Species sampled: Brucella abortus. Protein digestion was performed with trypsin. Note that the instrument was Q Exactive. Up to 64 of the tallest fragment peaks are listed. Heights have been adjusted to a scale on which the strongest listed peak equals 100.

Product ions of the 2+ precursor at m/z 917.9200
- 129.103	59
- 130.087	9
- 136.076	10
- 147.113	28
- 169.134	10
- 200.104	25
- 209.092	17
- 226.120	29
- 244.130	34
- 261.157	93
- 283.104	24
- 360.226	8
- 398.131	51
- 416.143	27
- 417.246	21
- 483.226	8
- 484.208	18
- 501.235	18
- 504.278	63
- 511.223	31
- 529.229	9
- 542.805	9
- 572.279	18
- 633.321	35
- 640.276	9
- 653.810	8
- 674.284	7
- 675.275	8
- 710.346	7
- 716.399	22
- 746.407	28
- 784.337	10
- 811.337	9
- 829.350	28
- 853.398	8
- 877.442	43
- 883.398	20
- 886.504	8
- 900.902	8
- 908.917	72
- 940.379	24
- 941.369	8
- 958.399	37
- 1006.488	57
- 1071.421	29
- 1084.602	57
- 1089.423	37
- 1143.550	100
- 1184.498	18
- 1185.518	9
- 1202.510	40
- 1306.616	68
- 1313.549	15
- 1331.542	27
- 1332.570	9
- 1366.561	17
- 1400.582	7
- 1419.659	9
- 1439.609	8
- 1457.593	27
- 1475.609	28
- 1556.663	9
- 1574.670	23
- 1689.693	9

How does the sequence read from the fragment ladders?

The precursor, m/z 917.9200 with charge state 2+, has neutral mass 1833.825 Da.

Here is the y series, read from the C-terminus and starting from water plus a proton (19.018):
y1 147.113: +128.095 = K
y2 261.157: +114.044 = N
y3 360.226: +99.069 = V
y4 417.246: +57.020 = G
y5 504.278: +87.032 = S
y6 633.321: +129.043 = E
y7 746.407: +113.086 = L/I
y8 877.442: +131.035 = M
y9 1006.488: +129.046 = E
y10 1143.550: +137.062 = H
y11 1306.616: +163.066 = Y
MH+ minus the last y ion: 528.22 = an open gap

b ions read from the N-terminal end; the starting point is a proton (1.007):
b(n) 416.143: +415.136 = an open gap
b(n) 529.229: +113.086 = L/I
b(n) 829.350: +300.121 = possibly H + Y, or N + W
b(n) 958.399: +129.049 = E
b(n) 1089.423: +131.024 = M
b(n) 1202.510: +113.087 = L/I
b(n) 1331.542: +129.032 = E
b(n) 1475.609: +144.067 = possibly G + S
b(n) 1574.670: +99.061 = V
Interval from the last b ion to the full peptide (MH+ less H2O): 242.15 = possibly K + N

What the steps support is <gap 415.136>LYHEMLESGVNK; they leave the rest open. Any L could be I.

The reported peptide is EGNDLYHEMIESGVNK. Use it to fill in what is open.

The gap of 415.136 is EGND, calculated 415.134.
Total: 1833.820 Da calculated, 1833.825 Da from the precursor.

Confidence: 0.99
Interpreted peaks: 129.103: y1-H2O, 130.087: y1-NH3, 136.076: imm. Y, 147.113: y1, 244.130: y2-NH3, 261.157: y2, 283.104: b3-H2O, 360.226: y3, 398.131: b4-H2O, 416.143: b4, 417.246: y4, 501.235: a5, 504.278: y5, 511.223: b5-H2O, 529.229: b5, 572.279: y10^2, 633.321: y6, 653.810: y11^2, 674.284: b6-H2O, 710.346: y12^2, 746.407: y7, 811.337: b7-H2O, 829.350: b7, 853.398: y15^2, 877.442: y8, 908.917: parent-H2O^2, 940.379: b8-H2O, 941.369: b8-NH3, 958.399: b8, 1006.488: y9, 1071.421: b9-H2O, 1089.423: b9, 1143.550: y10, 1184.498: b10-H2O, 1202.510: b10, 1306.616: y11, 1313.549: b11-H2O, 1331.542: b11, 1400.582: b12-H2O, 1457.593: b13-H2O, 1475.609: b13, 1556.663: b14-H2O, 1574.670: b14